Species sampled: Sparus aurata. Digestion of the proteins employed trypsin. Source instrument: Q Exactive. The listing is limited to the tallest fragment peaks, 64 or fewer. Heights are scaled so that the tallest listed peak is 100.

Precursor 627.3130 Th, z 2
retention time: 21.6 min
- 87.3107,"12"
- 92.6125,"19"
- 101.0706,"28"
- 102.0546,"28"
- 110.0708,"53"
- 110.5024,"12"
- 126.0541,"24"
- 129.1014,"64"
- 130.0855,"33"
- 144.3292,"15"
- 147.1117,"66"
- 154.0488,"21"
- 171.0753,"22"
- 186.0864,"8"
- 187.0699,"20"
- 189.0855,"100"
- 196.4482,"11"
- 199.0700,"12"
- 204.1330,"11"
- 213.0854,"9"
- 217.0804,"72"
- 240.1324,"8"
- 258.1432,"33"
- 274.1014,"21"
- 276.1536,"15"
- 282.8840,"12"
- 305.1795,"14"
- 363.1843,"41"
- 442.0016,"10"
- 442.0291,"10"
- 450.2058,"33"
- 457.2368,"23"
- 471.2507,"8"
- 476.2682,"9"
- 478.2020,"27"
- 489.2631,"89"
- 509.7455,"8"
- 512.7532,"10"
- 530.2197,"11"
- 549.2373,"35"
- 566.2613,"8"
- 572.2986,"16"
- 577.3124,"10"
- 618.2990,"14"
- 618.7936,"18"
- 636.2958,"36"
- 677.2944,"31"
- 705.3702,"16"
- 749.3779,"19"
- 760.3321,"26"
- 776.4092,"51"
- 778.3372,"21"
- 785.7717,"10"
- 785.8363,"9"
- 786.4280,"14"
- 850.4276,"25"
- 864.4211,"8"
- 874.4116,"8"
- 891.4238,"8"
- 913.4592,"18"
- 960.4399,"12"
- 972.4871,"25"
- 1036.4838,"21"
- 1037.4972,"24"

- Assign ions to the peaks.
  147.1117: y1 +K; 276.1536: y2 +E; 363.1843: y3 +S; 476.2682: y4 +L; 577.3124: y5 +T; 705.3702: y6 +Q; 776.4092: y7 +A; 913.4592: y8 +H; 457.2368: y8(2+); 213.0854: b2 +[-17.0265]-QT; 478.2020: b4 +QH; 549.2373: b5 +A; 677.2944: b6 +Q; 778.3372: b7 +T; 891.4238: b8 +L; 129.1014: y1-H2O; 130.0855: y1-NH3; 258.1432: y2-H2O; 512.7532: y9-NH3(2+); 760.3321: b7-H2O; 960.4399: b9-H2O; 450.2058: a4; 618.2990: prec-H2O(2+); 618.7936: prec-NH3(2+); 101.0706: immonium Q; 102.0546: immonium E; 110.0708: immonium H

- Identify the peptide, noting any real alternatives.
  [-17.0265]-QTQHAQTLSEK (very likely)
Likely also present: SEGETIM[+15.9949]PSTGK, charge 2, m/z 626.79; its peaks: 204.1330: y2; 217.0804: b2; 274.1014: b3; 305.1795: y3; 489.2631: y5; 636.2958: y6; 749.3779: y7; 850.4276: y8; 1036.4838: y10